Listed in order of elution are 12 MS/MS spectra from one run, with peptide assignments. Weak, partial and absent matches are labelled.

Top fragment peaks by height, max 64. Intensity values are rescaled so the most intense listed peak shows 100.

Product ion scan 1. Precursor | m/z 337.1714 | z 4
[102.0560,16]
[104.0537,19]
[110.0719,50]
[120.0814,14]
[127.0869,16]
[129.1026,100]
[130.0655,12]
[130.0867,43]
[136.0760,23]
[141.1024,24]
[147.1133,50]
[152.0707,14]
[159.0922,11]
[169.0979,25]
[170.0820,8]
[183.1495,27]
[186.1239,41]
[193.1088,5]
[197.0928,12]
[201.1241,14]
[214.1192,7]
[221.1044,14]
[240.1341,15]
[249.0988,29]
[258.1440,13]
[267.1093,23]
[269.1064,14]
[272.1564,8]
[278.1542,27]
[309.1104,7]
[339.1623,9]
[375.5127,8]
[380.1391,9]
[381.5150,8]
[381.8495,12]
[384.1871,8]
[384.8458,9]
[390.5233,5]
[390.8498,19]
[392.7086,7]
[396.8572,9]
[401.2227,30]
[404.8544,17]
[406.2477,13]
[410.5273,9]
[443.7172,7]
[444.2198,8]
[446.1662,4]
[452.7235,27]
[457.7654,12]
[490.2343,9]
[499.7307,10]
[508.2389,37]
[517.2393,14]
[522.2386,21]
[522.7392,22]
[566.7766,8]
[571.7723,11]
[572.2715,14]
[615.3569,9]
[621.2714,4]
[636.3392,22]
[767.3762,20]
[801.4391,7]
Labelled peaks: 102.0560 is E immonium, 104.0537 is M immonium, 110.0719 is H immonium, 129.1026 is y(1)-H2O, 130.0867 is y(1)-NH3, 147.1133 is y(1), 186.1239 is a(2), 197.0928 is b(2)-NH3, 214.1192 is b(2), 278.1542 is y(2), 384.1871 is y(6)²⁺, 406.2477 is y(3), 443.7172 is y(7)-H2O²⁺, 452.7235 is y(7)²⁺, 490.2343 is MTEK internal, 508.2389 is y(8)-H2O²⁺, 517.2393 is y(8)²⁺, 566.7766 is y(9)²⁺, 636.3392 is y(5), 767.3762 is y(6)
Top candidate: VNVEHMTEKMK - 99%
Modifications: none
Intensity explained: 47%
Backbone bonds with an ion: 8 of 10
Precursor neutral mass: 1344.656 Da
Order taken from the database: V1-N2, T7-E8

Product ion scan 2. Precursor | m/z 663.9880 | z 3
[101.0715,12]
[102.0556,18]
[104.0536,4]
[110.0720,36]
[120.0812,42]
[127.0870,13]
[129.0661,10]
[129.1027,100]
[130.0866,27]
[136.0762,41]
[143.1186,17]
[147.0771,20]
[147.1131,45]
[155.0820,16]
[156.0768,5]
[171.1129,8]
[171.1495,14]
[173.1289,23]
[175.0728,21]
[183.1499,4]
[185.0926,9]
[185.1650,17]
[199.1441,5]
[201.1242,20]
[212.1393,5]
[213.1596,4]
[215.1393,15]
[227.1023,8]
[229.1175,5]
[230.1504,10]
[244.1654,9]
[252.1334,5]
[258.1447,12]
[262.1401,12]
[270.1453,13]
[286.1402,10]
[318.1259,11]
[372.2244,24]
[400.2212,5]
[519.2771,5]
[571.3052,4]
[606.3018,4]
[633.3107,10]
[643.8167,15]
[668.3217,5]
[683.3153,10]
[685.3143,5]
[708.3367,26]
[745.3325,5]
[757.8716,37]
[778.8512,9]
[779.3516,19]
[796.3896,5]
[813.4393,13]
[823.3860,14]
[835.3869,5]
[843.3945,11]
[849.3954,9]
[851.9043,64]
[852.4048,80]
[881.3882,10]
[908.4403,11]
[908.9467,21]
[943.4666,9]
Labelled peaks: 102.0556 is E immonium, 104.0536 is M immonium, 110.0720 is H immonium, 129.1027 is y(1)-H2O, 130.0866 is y(1)-NH3, 147.0771 is a(2), 147.1131 is y(1), 175.0728 is b(2), 258.1447 is SLG internal, 262.1401 is y(2), 270.1453 is b(3)-H2O, 286.1402 is GLD internal, 519.2771 is y(5), 643.8167 is y(11)²⁺, 708.3367 is y(12)²⁺, 757.8716 is y(13)²⁺, 823.3860 is y(14)²⁺, 843.3945 is y(15)-NH3²⁺, 851.9043 is y(15)²⁺, 852.4048 is y(15)²⁺ isotope, 908.4403 is y(16)²⁺, 908.9467 is y(16)²⁺ isotope
Top candidate: SSLGMVESSRHNWSGLDK - 99%
Modifications: none
Intensity explained: 56%
Backbone bonds with an ion: 9 of 17
Precursor neutral mass: 1988.942 Da
Order taken from the database: S8-W13, S14-L16

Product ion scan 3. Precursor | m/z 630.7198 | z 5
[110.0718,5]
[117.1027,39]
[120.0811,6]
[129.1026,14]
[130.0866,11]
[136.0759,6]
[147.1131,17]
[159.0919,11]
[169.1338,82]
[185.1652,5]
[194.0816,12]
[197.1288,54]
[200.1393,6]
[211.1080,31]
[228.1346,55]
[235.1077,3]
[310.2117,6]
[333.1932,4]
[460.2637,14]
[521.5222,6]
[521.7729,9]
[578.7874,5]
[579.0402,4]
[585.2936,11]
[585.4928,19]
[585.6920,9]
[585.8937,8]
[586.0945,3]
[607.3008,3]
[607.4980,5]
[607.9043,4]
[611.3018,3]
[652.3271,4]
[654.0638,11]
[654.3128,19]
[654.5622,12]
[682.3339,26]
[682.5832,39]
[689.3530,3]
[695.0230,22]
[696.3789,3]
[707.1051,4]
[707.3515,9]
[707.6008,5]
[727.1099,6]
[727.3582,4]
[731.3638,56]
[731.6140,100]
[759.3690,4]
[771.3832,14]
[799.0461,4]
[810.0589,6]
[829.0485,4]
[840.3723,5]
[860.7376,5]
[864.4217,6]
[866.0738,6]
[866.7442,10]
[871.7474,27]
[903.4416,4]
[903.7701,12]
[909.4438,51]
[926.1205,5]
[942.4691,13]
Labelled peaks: 110.0718 is H immonium, 129.1026 is y(1)-H2O, 130.0866 is y(1)-NH3, 147.1131 is y(1), 159.0919 is W immonium, 200.1393 is a(2), 211.1080 is b(2)-NH3, 228.1346 is b(2), 310.2117 is PVI internal, 333.1932 is y(2), 460.2637 is y(7)²⁺, 585.2936 is y(26)⁵⁺, 585.4928 is y(26)⁵⁺ isotope, 585.6920 is y(26)⁵⁺ 2nd isotope, 585.8937 is y(26)⁵⁺ 3rd isotope, 611.3018 is PVIGEN[+0.9840] internal, 689.3530 is y(11)²⁺, 695.0230 is y(17)³⁺, 771.3832 is y(20)³⁺, 871.7474 is y(23)³⁺, 909.4438 is y(24)³⁺, 942.4691 is y(25)³⁺
Top candidate: VQPVIGEN[+0.9840]GGDARQRGHEAEESRVMLWK - 80%; alternatively VQPVIGENGGDARQ[+0.9840]RGHEAEESRVMLWK - 10%
Positional isomers that this scan does not fully resolve.
Precursor neutral mass: 3148.563 Da

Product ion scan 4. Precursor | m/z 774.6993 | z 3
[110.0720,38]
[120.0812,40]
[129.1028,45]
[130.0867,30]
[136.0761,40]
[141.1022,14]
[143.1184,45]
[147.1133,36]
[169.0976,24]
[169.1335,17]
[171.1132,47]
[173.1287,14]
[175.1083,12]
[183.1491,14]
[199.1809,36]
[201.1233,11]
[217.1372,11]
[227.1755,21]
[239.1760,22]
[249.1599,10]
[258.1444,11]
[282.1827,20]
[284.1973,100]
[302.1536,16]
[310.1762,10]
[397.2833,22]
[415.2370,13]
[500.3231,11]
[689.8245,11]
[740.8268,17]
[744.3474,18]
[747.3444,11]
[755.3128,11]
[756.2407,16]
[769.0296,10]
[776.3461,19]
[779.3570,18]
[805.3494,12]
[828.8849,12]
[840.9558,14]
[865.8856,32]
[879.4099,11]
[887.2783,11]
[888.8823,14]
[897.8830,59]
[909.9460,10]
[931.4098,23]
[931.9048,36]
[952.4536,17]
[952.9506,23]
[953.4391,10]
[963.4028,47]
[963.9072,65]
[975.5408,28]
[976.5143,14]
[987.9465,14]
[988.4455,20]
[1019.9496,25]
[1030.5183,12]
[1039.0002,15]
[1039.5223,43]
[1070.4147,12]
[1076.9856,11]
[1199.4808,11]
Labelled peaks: 110.0720 is H immonium, 129.1028 is y(1)-H2O, 130.0867 is y(1)-NH3, 136.0761 is Y immonium, 143.1184 is a(2), 147.1133 is y(1), 171.1132 is b(2), 199.1809 is II-CO internal, 227.1755 is II internal, 284.1973 is b(3), 302.1536 is IMG internal, 310.1762 is y(2), 397.2833 is b(4), 415.2370 is IIMG internal, 689.8245 is y(11)²⁺, 747.3444 is y(12)²⁺, 769.0296 is p-NH3³⁺, 865.8856 is y(15)-CH4SO²⁺, 888.8823 is y(15)-H2O²⁺, 897.8830 is y(15)²⁺, 931.4098 is y(16)-CH4SO²⁺, 931.9048 is y(16)-CH4SO²⁺ isotope, 963.4028 is y(16)²⁺, 963.9072 is y(16)²⁺ isotope, 987.9465 is y(17)-CH4SO²⁺, 988.4455 is y(17)-CH4SO²⁺ isotope, 1019.9496 is y(17)²⁺, 1039.5223 is y(8)
Top candidate: GIIIMGEDDDSHPSEM[+15.9949]RLYK - 90%
Modifications: oxidation on M16
Intensity explained: 62%
Backbone bonds with an ion: 9 of 19
Precursor neutral mass: 2321.076 Da
Order taken from the database: G1-I2, G6-D8, D10-H12, P13-L18

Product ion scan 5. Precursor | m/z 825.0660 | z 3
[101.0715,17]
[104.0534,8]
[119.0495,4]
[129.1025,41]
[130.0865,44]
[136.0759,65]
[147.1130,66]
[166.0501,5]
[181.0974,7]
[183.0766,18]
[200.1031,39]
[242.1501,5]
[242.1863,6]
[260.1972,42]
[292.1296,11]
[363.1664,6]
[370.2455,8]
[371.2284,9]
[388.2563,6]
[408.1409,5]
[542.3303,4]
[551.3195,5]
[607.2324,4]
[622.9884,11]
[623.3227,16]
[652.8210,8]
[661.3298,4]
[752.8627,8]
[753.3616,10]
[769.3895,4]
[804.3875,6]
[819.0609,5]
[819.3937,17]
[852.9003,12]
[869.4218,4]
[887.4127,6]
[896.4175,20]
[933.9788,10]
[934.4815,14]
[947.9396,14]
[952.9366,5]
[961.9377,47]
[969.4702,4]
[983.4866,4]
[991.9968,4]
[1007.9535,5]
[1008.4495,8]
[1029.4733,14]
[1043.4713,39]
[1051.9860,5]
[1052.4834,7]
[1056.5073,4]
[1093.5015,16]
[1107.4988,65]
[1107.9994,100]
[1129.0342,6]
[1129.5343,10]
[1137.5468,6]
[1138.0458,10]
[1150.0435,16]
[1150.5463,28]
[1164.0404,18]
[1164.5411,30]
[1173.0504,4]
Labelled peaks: 101.0715 is Q immonium, 104.0534 is M immonium, 129.1025 is y(1)-H2O, 130.0865 is y(1)-NH3, 136.0759 is Y immonium, 147.1130 is y(1), 183.0766 is b(2)-NH3, 200.1031 is b(2), 242.1501 is QI internal, 242.1863 is y(2)-H2O, 260.1972 is y(2), 292.1296 is QY internal, 363.1664 is b(3), 370.2455 is y(3)-H2O, 371.2284 is y(3)-NH3, 388.2563 is y(3), 408.1409 is YED internal, 551.3195 is y(4), 607.2324 is b(5), 652.8210 is b(11)²⁺, 752.8627 is b(13)²⁺, 753.3616 is b(13)²⁺ isotope, 769.3895 is y(6), 819.0609 is p-H2O³⁺, 819.3937 is p-NH3³⁺, 852.9003 is b(15)²⁺, 887.4127 is b(16)-H2O²⁺, 896.4175 is b(16)²⁺, 933.9788 is y(16)²⁺, 934.4815 is y(16)²⁺ isotope, 952.9366 is b(17)-H2O²⁺, 961.9377 is b(17)²⁺, 969.4702 is y(8), 1043.4713 is b(18)²⁺, 1107.4988 is b(19)²⁺, 1107.9994 is b(19)²⁺ isotope, 1129.0342 is y(19)-NH3²⁺, 1129.5343 is y(19)-NH3²⁺ isotope, 1137.5468 is y(19)²⁺, 1138.0458 is y(19)²⁺ isotope, 1164.0404 is b(20)²⁺, 1164.5411 is b(20)²⁺ isotope
Top candidate: AQYEDIANRSRAEAESMYQIK - 99%
Modifications: none
Intensity explained: 82%
Backbone bonds with an ion: 11 of 20
Precursor neutral mass: 2472.176 Da
Order taken from the database: A1-Q2, E4-D5, I6-R11, A12-E13, A14-E15

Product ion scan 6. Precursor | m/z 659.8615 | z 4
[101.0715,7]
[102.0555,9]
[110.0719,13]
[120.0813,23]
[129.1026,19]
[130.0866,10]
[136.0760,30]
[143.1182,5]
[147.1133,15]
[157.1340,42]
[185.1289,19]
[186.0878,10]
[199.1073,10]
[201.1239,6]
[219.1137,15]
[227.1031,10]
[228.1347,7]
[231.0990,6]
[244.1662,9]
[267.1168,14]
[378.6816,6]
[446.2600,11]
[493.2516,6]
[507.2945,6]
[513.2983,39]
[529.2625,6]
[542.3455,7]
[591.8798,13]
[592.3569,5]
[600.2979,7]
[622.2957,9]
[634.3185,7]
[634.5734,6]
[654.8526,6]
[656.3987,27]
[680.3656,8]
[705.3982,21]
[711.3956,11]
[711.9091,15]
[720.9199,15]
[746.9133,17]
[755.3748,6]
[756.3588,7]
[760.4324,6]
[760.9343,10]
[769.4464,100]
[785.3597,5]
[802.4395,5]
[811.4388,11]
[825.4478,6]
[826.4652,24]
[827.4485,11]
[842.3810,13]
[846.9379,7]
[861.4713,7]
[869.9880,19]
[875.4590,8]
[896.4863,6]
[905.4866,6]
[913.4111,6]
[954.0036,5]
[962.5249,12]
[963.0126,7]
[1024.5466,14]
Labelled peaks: 101.0715 is Q immonium, 102.0555 is E immonium, 129.1026 is y(1)-H2O, 130.0866 is y(1)-NH3, 147.1133 is y(1), 157.1340 is a(2), 185.1289 is b(2), 186.0878 is GQ internal, 199.1073 is PE-CO internal, 227.1031 is PE internal, 228.1347 is LN internal, 231.0990 is TE internal, 513.2983 is y(13)³⁺, 542.3455 is y(9)²⁺, 591.8798 is y(10)²⁺, 600.2979 is b(6), 656.3987 is y(11)²⁺, 711.9091 is y(12)-H2O²⁺, 720.9199 is y(12)²⁺, 760.4324 is y(13)-H2O²⁺, 760.9343 is y(13)-NH3²⁺, 769.4464 is y(13)²⁺, 826.4652 is y(14)²⁺, 861.4713 is y(15)-NH3²⁺, 869.9880 is y(15)²⁺, 896.4863 is y(16)-H2O²⁺, 905.4866 is y(16)²⁺, 954.0036 is y(17)-NH3²⁺, 962.5249 is y(17)²⁺
Top candidate: AIGQTELNASNPEEVLQLAAQRRK - 99%
Modifications: none
Intensity explained: 58%
Backbone bonds with an ion: 12 of 23
Precursor neutral mass: 2635.417 Da
Order taken from the database: A1-I2, G3-E6, L16-R23

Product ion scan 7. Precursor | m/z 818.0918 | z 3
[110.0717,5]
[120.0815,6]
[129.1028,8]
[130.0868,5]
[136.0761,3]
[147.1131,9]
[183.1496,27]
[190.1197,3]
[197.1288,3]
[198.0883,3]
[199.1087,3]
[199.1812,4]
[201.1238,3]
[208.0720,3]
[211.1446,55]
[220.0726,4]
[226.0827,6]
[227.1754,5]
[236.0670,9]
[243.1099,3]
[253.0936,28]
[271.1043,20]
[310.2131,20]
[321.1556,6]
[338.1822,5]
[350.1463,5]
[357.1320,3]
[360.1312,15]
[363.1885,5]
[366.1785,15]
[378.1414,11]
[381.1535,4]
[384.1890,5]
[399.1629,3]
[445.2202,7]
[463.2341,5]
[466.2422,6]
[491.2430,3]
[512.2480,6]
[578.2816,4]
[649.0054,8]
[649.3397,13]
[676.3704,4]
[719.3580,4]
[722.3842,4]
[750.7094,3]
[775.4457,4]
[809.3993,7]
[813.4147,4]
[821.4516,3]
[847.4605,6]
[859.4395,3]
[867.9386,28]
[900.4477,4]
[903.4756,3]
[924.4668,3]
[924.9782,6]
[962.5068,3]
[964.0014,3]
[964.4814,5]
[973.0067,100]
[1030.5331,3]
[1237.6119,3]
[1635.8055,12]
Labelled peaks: 110.0717 is H immonium, 120.0815 is F immonium, 129.1028 is y(1)-H2O, 130.0868 is y(1)-NH3, 147.1131 is y(1), 198.0883 is b(4)²⁺, 310.2131 is PIV internal, 363.1885 is y(3), 491.2430 is y(5), 578.2816 is y(6), 719.3580 is y(13)²⁺, 809.3993 is y(15)-H2O²⁺, 847.4605 is y(8), 859.4395 is y(16)-NH3²⁺, 867.9386 is y(16)²⁺, 924.4668 is y(17)²⁺, 962.5068 is y(9), 964.0014 is y(18)-H2O²⁺, 964.4814 is y(18)-NH3²⁺, 973.0067 is y(18)²⁺, 1237.6119 is y(11), 1635.8055 is y(15)
Top candidate: [+42.0106]-HGGTIPIVPTAEFQDRISGASEK - 99%
Modifications: acetylation on the N-terminus
Intensity explained: 42%
Backbone bonds with an ion: 13 of 22
Precursor neutral mass: 2451.254 Da
Order taken from the database: H1-T4, P9-T10, A11-E12, F13-Q14, R16-I17, G19-A20, S21-E22

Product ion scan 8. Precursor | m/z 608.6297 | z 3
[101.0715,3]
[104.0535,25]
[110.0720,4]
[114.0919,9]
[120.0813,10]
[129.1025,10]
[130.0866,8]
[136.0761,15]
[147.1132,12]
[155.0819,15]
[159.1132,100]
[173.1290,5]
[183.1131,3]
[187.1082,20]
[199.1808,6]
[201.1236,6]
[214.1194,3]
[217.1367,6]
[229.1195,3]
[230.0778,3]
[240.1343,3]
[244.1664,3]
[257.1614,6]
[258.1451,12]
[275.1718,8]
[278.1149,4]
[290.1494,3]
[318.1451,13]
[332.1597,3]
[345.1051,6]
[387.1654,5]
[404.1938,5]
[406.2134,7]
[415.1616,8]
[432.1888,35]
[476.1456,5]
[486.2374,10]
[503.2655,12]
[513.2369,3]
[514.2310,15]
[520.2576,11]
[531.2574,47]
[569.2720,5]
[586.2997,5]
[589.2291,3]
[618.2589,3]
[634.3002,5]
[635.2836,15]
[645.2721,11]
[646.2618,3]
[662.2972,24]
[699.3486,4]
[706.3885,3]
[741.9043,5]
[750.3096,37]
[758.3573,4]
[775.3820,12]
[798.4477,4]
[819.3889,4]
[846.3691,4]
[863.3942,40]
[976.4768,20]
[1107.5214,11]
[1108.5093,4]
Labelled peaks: 101.0715 is Q immonium, 104.0535 is M immonium, 129.1025 is y(1)-H2O, 130.0866 is y(1)-NH3, 136.0761 is Y immonium, 147.1132 is y(1), 155.0819 is PG internal, 159.1132 is a(2), 187.1082 is b(2), 201.1236 is LD-CO internal, 214.1194 is NV internal, 229.1195 is LD internal, 230.0778 is DN internal, 257.1614 is y(2)-H2O, 258.1451 is y(2)-NH3, 275.1718 is y(2), 278.1149 is YN internal, 318.1451 is y(5)²⁺, 345.1051 is DDN internal, 406.2134 is y(3), 432.1888 is PGYN internal, 476.1456 is DDNM internal, 486.2374 is b(5)-H2O, 520.2576 is y(4), 531.2574 is PGYNV internal, 618.2589 is y(5)-NH3, 635.2836 is y(5), 662.2972 is PGYNVM internal, 699.3486 is b(7)-H2O, 750.3096 is y(6), 819.3889 is y(14)²⁺, 846.3691 is y(7)-NH3, 863.3942 is y(7), 976.4768 is y(8), 1107.5214 is y(9)
Top candidate: SVPGYNVMILDDNMQK - 99%
Modifications: none
Intensity explained: 77%
Backbone bonds with an ion: 10 of 15
Precursor neutral mass: 1822.867 Da
Order taken from the database: S1-V2, P3-V7

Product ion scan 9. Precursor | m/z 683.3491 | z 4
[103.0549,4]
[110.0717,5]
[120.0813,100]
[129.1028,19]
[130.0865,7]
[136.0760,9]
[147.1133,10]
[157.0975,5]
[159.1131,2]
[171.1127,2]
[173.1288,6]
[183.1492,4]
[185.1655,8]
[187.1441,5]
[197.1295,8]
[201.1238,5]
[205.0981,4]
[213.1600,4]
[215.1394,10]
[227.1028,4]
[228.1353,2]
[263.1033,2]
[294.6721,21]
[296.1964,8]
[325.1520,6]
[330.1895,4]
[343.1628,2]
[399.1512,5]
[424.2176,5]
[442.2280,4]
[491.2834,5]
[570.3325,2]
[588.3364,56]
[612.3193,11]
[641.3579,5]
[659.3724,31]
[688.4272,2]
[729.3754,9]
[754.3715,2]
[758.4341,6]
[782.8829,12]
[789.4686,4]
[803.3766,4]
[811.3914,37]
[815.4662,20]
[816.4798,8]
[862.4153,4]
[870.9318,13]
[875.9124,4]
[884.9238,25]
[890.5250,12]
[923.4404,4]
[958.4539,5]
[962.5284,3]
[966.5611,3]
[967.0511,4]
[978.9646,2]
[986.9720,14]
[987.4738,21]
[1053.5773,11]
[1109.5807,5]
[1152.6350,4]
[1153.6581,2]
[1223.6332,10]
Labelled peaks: 110.0717 is H immonium, 120.0813 is F immonium, 129.1028 is y(1)-H2O, 130.0865 is y(1)-NH3, 147.1133 is y(1), 157.0975 is GV internal, 171.1127 is VA internal, 205.0981 is GF internal, 227.1028 is PE internal, 228.1353 is IN internal, 263.1033 is b(2), 294.6721 is y(6)²⁺, 330.1895 is y(7)²⁺, 343.1628 is PGTS internal, 399.1512 is PEN[+0.9840]G internal, 442.2280 is PGTSV internal, 491.2834 is y(5), 570.3325 is y(6)-H2O, 588.3364 is y(6), 612.3193 is b(11)²⁺, 641.3579 is y(7)-H2O, 659.3724 is y(7), 754.3715 is y(15)²⁺, 758.4341 is y(8), 782.8829 is b(14)²⁺, 811.3914 is b(15)²⁺, 815.4662 is y(9), 875.9124 is b(16)-H2O²⁺, 884.9238 is b(16)²⁺, 958.4539 is b(17)²⁺, 962.5284 is y(10), 986.9720 is b(18)²⁺, 987.4738 is b(18)²⁺ isotope, 1109.5807 is b(10), 1223.6332 is b(11)
Top candidate: FDAQGHLRAINPEN[+0.9840]GFFGVAPGTSVK - 90%
Modifications: deamidation on N14
Intensity explained: 73%
Backbone bonds with an ion: 12 of 25
Precursor neutral mass: 2729.367 Da
Order taken from the database: F1-D2, A3-I10, P12-N14, G22-V25

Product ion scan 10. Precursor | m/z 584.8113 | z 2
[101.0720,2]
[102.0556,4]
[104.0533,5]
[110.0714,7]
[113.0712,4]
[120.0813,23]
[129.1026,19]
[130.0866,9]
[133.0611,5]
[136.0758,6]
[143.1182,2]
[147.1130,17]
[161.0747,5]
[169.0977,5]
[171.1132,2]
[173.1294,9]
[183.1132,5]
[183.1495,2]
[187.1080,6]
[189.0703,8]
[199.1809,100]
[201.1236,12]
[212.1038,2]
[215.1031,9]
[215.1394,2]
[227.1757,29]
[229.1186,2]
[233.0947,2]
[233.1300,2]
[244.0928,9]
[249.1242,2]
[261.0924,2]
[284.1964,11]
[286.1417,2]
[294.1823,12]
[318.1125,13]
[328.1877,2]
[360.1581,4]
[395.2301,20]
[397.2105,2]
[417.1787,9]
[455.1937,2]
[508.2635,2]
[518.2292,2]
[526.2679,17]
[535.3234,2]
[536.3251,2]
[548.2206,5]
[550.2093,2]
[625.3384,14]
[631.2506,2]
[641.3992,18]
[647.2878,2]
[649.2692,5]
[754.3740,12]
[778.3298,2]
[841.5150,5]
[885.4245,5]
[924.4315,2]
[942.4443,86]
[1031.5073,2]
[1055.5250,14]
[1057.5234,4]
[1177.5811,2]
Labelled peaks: 102.0556 is E immonium, 104.0533 is M immonium, 120.0813 is F immonium, 129.1026 is y(1)-H2O, 130.0866 is y(1)-NH3, 143.1182 is LG-CO internal, 147.1130 is y(1), 161.0747 is GM-CO internal, 171.1132 is LG internal, 189.0703 is GM internal, 199.1809 is a(2), 201.1236 is EV-CO internal, 227.1757 is b(2), 229.1186 is EV internal, 233.0947 is MT internal, 249.1242 is TF internal, 261.0924 is ME internal, 284.1964 is b(3), 294.1823 is y(2), 318.1125 is GME internal, 360.1581 is MEV internal, 395.2301 is y(3), 417.1787 is GMEV internal, 508.2635 is y(4)-H2O, 526.2679 is y(4), 625.3384 is y(5), 754.3740 is y(6), 885.4245 is y(7), 924.4315 is y(8)-H2O, 942.4443 is y(8), 1055.5250 is y(9)
Top candidate: ILGMEVMTFK - 99%
Modifications: none
Intensity explained: 77%
Backbone bonds with an ion: 9 of 9
Precursor neutral mass: 1167.608 Da
Order taken from the database: none

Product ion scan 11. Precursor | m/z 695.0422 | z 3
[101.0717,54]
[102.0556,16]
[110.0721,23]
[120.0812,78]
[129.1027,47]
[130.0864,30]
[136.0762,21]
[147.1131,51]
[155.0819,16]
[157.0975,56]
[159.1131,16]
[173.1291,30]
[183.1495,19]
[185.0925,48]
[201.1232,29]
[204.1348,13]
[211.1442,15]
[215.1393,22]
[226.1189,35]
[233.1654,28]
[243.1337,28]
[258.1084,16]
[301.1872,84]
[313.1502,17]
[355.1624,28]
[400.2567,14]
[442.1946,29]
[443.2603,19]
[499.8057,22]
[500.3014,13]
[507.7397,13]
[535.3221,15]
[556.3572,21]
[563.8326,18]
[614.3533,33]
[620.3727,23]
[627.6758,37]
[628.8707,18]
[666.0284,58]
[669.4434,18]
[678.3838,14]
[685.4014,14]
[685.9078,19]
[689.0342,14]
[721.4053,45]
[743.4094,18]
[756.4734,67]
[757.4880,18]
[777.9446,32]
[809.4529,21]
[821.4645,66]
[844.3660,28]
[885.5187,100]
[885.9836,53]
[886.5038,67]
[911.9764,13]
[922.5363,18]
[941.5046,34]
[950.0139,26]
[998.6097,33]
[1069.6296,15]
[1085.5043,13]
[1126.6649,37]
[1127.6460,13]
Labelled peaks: 101.0717 is Q immonium, 102.0556 is E immonium, 129.1027 is y(1)-H2O, 130.0864 is y(1)-NH3, 147.1131 is y(1), 155.0819 is PG internal, 157.0975 is a(2), 173.1291 is SL-CO internal, 185.0925 is b(2), 201.1232 is SL internal, 204.1348 is y(2), 215.1393 is IE-CO internal, 226.1189 is PQ internal, 243.1337 is IE internal, 258.1084 is QE internal, 301.1872 is y(3), 313.1502 is b(3), 355.1624 is PQE internal, 400.2567 is y(4), 442.1946 is b(4), 443.2603 is y(8)²⁺, 499.8057 is y(9)²⁺, 535.3221 is y(10)²⁺, 556.3572 is y(5), 563.8326 is y(11)²⁺, 620.3727 is y(12)²⁺, 666.0284 is y(19)³⁺, 669.4434 is y(6), 689.0342 is p-H2O³⁺, 721.4053 is y(14)²⁺, 756.4734 is y(7), 777.9446 is y(15)²⁺, 821.4645 is y(16)²⁺, 844.3660 is b(8), 885.5187 is y(8), 885.9836 is y(17)²⁺, 941.5046 is y(18)-NH3²⁺, 950.0139 is y(18)²⁺, 998.6097 is y(9), 1069.6296 is y(10), 1085.5043 is b(11), 1126.6649 is y(11)
Top candidate: SPQESLSDLGAIESLRVPGK - 99%
Modifications: none
Intensity explained: 73%
Backbone bonds with an ion: 18 of 19
Precursor neutral mass: 2082.105 Da
Order taken from the database: S7-D8

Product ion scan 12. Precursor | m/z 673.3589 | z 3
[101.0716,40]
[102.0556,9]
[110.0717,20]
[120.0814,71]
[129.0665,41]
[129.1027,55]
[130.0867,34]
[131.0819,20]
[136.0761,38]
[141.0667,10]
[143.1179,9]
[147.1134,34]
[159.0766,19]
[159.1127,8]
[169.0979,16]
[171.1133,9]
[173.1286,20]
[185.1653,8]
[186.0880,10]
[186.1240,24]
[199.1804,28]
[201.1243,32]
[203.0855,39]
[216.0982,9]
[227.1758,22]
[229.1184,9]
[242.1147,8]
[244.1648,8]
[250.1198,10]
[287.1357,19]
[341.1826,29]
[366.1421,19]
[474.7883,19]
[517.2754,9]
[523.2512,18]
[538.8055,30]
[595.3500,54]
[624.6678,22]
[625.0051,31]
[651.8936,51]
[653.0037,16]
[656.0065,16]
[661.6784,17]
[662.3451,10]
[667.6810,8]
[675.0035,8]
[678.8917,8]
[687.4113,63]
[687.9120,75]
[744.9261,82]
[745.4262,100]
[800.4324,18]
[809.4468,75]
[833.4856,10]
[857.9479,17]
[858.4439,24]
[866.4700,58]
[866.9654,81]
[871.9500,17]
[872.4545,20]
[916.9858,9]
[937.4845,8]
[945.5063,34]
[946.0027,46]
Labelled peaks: 101.0716 is a(2), 102.0556 is E immonium, 129.0665 is b(2), 186.0880 is b(3), 287.1357 is b(4), 538.8055 is y(9)²⁺, 595.3500 is y(10)²⁺, 651.8936 is y(11)²⁺, 667.6810 is p-NH3³⁺, 678.8917 is y(12)-NH3²⁺, 687.4113 is y(12)²⁺, 687.9120 is y(12)²⁺ isotope, 744.9261 is y(13)²⁺, 745.4262 is y(13)²⁺ isotope, 809.4468 is y(14)²⁺, 857.9479 is y(15)-NH3²⁺, 858.4439 is y(15)-NH3²⁺ isotope, 866.4700 is y(15)²⁺, 866.9654 is y(15)²⁺ isotope, 916.9858 is y(16)²⁺, 945.5063 is y(17)²⁺, 946.0027 is y(17)²⁺ isotope
Top candidate: GAGTNEDALIEILTTRTSR - 99%
Modifications: none
Intensity explained: 52%
Backbone bonds with an ion: 9 of 18
Precursor neutral mass: 2017.055 Da
Order taken from the database: G1-A2, E11-R19

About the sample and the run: The sample was taken from Homo sapiens. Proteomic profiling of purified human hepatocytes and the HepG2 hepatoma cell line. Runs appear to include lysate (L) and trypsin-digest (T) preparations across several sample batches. Sample details: method: Q Exactive, LC-MS/MS. The enzyme used for digestion was trypsin. Ions fragmented via HCD.